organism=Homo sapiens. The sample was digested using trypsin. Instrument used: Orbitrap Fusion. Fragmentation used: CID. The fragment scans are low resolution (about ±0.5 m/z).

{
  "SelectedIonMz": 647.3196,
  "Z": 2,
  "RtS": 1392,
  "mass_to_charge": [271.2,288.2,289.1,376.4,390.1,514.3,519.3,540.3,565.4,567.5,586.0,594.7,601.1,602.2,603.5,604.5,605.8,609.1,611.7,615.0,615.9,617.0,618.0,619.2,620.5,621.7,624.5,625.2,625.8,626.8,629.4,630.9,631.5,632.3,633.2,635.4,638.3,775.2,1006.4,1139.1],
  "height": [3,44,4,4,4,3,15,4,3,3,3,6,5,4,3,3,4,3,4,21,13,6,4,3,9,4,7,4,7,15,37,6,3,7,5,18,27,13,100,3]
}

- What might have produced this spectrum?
  (+229.16)-C(+57.02)EPSSTDLR [0.90]

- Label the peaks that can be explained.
  y2-NH3 271.2
y2 288.2
b1 390.1
b2 519.3
precursor-H2O^2 638.3
y7 775.2
b7 1006.4

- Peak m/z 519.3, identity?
  The peak at m/z 519.3 belongs to b2, i.e. the first 2 residues (CE), charge 1+.

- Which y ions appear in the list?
  y2 and y7.